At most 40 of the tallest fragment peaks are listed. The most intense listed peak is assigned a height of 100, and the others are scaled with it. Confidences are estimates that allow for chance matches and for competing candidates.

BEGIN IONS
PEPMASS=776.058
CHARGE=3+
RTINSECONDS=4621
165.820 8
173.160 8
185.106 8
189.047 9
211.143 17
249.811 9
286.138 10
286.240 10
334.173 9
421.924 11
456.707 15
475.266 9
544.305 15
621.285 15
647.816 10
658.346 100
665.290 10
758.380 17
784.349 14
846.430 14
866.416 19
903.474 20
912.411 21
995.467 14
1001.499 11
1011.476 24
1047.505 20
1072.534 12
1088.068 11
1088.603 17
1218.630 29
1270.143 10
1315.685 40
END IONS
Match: (cam)-LYTEGYQVPPGATYTAIEAPK - 0.35
Fragment annotation: 1218.630 -> y12 | 1315.685 -> y13 | 658.346 -> y13 2+ | 334.173 -> b2 | 621.285 -> b5 | 784.349 -> b6 | 912.411 -> b7 | 1011.476 -> b8

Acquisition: Sample organism: Homo sapiens. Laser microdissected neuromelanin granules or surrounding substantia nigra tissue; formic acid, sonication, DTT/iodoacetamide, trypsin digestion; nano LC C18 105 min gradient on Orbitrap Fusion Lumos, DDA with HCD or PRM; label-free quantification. The proteins had been digested by trypsin. Instrument = Orbitrap Fusion Lumos; fragmentation = HCD.